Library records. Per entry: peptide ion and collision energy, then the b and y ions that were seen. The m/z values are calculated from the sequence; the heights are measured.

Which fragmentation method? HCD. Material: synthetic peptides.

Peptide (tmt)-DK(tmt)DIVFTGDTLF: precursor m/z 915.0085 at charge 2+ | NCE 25
#1 pk 279.170 3 [y2]
#2 pk 345.197 5 [b1]
#3 pk 588.855 11 [b6^2+]
#4 pk 639.379 13 [b7^2+]
#5 pk 653.314 3 [y6]
#6 pk 667.890 4 [b8^2+]
#7 pk 725.403 56 [b9^2+]
#8 pk 775.927 75 [b10^2+]
#9 pk 800.383 4 [y7]
#10 pk 817.482 7 [b3]
#11 pk 832.469 100 [b11^2+]
#12 pk 930.566 3 [b4]
#13 pk 1012.535 2 [y9]
#14 pk 1029.635 8 [b5]
#15 pk 1176.703 5 [b6]
#16 pk 1277.751 3 [b7]
#17 pk 1484.820 2 [y11]

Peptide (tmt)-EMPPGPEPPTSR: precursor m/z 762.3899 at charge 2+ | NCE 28
#1 pk 175.119 10 [y1]
#2 pk 262.151 2 [y2]
#3 pk 359.213 49 [b1]
#4 pk 460.251 1 [y4]
#5 pk 469.241 4 [y9^2+]
#6 pk 490.253 84 [b2]
#7 pk 517.767 37 [y10^2+]
#8 pk 557.304 100 [y5]
#9 pk 583.287 3 [y11^2+]
#10 pk 587.306 13 [b3]
#11 pk 741.380 13 [b5]
#12 pk 783.400 5 [y7]
#13 pk 840.421 4 [y8]
#14 pk 937.474 13 [y9]
#15 pk 967.476 48 [b7]
#16 pk 1034.526 49 [y10]
#17 pk 1165.567 11 [y11]

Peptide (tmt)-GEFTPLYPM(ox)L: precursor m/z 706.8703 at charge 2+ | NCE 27
#1 pk 279.137 5 [y2]
#2 pk 376.190 100 [y3]
#3 pk 539.253 7 [y4]
#4 pk 563.303 1 [b3]
#5 pk 664.350 12 [b4]
#6 pk 749.390 1 [y6]
#7 pk 874.487 23 [b6]
#8 pk 1037.551 65 [b7]

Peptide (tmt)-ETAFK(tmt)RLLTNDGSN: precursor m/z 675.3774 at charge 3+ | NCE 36
#1 pk 133.061 100 [y1]
#2 pk 220.093 32 [y2]
#3 pk 359.213 32 [b1]
#4 pk 460.260 16 [b2]
#5 pk 518.316 21 [b5^2+]
#6 pk 531.298 21 [b3]
#7 pk 596.366 21 [b6^2+]
#8 pk 652.908 5 [b7^2+]
#9 pk 678.366 5 [b4]
#10 pk 709.450 11 [b8^2+]
#11 pk 782.936 5 [y12^2+]
#12 pk 816.995 16 [b10^2+]
#13 pk 833.460 16 [y13^2+]
#14 pk 874.509 37 [b11^2+]
#15 pk 903.020 21 [b12^2+]
#16 pk 946.536 16 [b13^2+]

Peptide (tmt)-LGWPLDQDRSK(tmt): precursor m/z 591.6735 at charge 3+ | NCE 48
#1 pk 310.208 23 [y3^2+]
#2 pk 343.254 42 [b1]
#3 pk 367.722 1 [y4^2+]
#4 pk 376.276 31 [y1]
#5 pk 400.276 100 [b2]
#6 pk 431.751 22 [y5^2+]
#7 pk 463.308 44 [y2]
#8 pk 489.264 2 [y6^2+]
#9 pk 586.355 64 [b3]
#10 pk 594.333 9 [y8^2+]
#11 pk 619.409 8 [y3]
#12 pk 715.883 2 [y10^2+]
#13 pk 796.492 2 [b5]
#14 pk 862.494 5 [y5]
#15 pk 911.519 5 [b6]
#16 pk 977.521 2 [y6]
#17 pk 1090.605 2 [y7]
#18 pk 1187.658 7 [y8]

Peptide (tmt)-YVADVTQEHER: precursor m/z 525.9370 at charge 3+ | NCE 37
#1 pk 175.119 32 [y1]
#2 pk 304.162 4 [y2]
#3 pk 393.234 12 [b1]
#4 pk 441.220 19 [y3]
#5 pk 492.302 20 [b2]
#6 pk 563.339 14 [b3]
#7 pk 570.263 17 [y4]
#8 pk 678.366 100 [b4]
#9 pk 698.322 18 [y5]
#10 pk 777.434 14 [b5]
#11 pk 799.369 21 [y6]
#12 pk 878.482 3 [b6]

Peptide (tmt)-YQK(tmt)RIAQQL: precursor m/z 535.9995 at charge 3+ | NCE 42
#1 pk 132.102 59 [y1]
#2 pk 260.160 23 [y2]
#3 pk 393.234 64 [b1]
#4 pk 439.779 100 [b3^2+]
#5 pk 517.829 32 [b4^2+]
#6 pk 521.292 27 [b2]
#7 pk 543.353 9 [y7^2+]
#8 pk 574.371 14 [b5^2+]
#9 pk 607.383 18 [y8^2+]
#10 pk 609.890 55 [b6^2+]
#11 pk 673.919 32 [b7^2+]
#12 pk 728.441 14 [y6]
#13 pk 737.948 5 [b8^2+]

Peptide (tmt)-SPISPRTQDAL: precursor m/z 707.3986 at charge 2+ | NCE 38
#1 pk 132.102 5 [y1]
#2 pk 203.139 4 [y2]
#3 pk 317.202 99 [b1]
#4 pk 414.255 2 [b2]
#5 pk 434.266 13 [b6^2+]
#6 pk 484.790 3 [b7^2+]
#7 pk 527.339 23 [b3]
#8 pk 547.272 1 [y5]
#9 pk 548.819 5 [b8^2+]
#10 pk 606.333 100 [b9^2+]
#11 pk 614.371 48 [b4]
#12 pk 641.851 9 [b10^2+]
#13 pk 711.424 1 [b5]
#14 pk 800.426 9 [y7]
#15 pk 887.458 9 [y8]
#16 pk 1000.542 4 [y9]
#17 pk 1097.595 42 [y10]

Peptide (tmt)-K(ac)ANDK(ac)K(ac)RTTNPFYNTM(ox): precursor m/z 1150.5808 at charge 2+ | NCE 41
#1 pk 166.053 15 [y1]
#2 pk 267.101 16 [y2]
#3 pk 381.144 3 [y3]
#4 pk 400.276 100 [b1]
#5 pk 471.313 26 [b2]
#6 pk 585.356 21 [b3]
#7 pk 649.375 4 [b8^2+]
#8 pk 699.899 9 [b9^2+]
#9 pk 700.383 71 [b4]
#10 pk 756.920 54 [b10^2+]
#11 pk 805.447 21 [b11^2+]
#12 pk 870.488 33 [b5]
#13 pk 878.981 26 [b12^2+]
#14 pk 960.512 13 [b13^2+]
#15 pk 1017.534 6 [b14^2+]
#16 pk 1040.594 20 [b6]
#17 pk 1512.833 5 [b10]

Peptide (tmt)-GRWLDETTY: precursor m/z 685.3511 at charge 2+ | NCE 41
#1 pk 182.081 26 [y1]
#2 pk 283.129 13 [y2]
#3 pk 287.192 5 [b1]
#4 pk 371.732 6 [b4^2+]
#5 pk 429.245 100 [b5^2+]
#6 pk 443.293 15 [b2]
#7 pk 493.766 19 [b6^2+]
#8 pk 544.290 6 [b7^2+]
#9 pk 594.814 2 [b8^2+]
#10 pk 629.372 5 [b3]
#11 pk 742.456 6 [b4]
#12 pk 857.483 23 [b5]
#13 pk 986.526 6 [b6]
#14 pk 1087.573 1 [b7]

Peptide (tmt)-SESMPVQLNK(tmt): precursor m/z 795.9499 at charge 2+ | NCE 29
#1 pk 317.202 13 [b1]
#2 pk 376.276 31 [y1]
#3 pk 446.245 37 [b2]
#4 pk 464.295 3 [y6^2+]
#5 pk 490.319 34 [y2]
#6 pk 533.277 35 [b3]
#7 pk 603.403 25 [y3]
#8 pk 664.317 100 [b4]
#9 pk 731.461 23 [y4]
#10 pk 761.370 5 [b5]
#11 pk 830.530 7 [y5]
#12 pk 860.439 22 [b6]
#13 pk 927.582 100 [y6]
#14 pk 988.497 22 [b7]
#15 pk 1058.623 13 [y7]
#16 pk 1101.581 17 [b8]
#17 pk 1145.655 23 [y8]
#18 pk 1215.624 13 [b9]
#19 pk 1274.698 9 [y9]